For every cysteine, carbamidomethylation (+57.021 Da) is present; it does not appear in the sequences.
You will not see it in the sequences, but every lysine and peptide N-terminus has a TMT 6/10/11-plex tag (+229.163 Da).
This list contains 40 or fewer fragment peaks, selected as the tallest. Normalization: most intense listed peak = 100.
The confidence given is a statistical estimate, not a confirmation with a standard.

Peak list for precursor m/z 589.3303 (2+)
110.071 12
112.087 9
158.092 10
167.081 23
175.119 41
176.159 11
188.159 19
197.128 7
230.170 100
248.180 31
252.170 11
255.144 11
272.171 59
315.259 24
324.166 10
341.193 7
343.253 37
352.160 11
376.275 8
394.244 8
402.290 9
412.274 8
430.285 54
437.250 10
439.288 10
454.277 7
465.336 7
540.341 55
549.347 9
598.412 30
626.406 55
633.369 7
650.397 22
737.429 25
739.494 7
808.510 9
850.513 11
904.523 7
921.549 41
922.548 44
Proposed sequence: LSPVIS[+79.9663]PR (99%)
Modifications: phosphorylation on S6
Chemical formula: C47[13C]4H90N12[15N]O16P
Share of listed intensity explained: 67%
Backbone bonds with an ion: 6 of 7
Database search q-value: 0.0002
Neutral mass: 1176.646 Da
Identified fragments:
175.119 y1
272.171 y2
343.253 b1
430.285 b2
626.406 b4
739.494 b5
158.092 y1-NH3
255.144 y2-NH3
341.193 y3-H3PO4
454.277 y4-H3PO4
650.397 y6-H3PO4
737.429 y7-H3PO4
412.274 b2-H2O
808.510 b6-H3PO4
315.259 a1
402.290 a2
598.412 a4
540.341 p-H3PO4++
197.128 int. PV
112.087 imm(R-NH3)
230.170 tag ion

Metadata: In terms of species, the sample is from Homo sapiens. The sample: strain: KKU-100; material: biliary tract cancer cells; extract: IMAC phosphopeptide enrichment. Protease used: trypsin. The instrument was Q Exactive.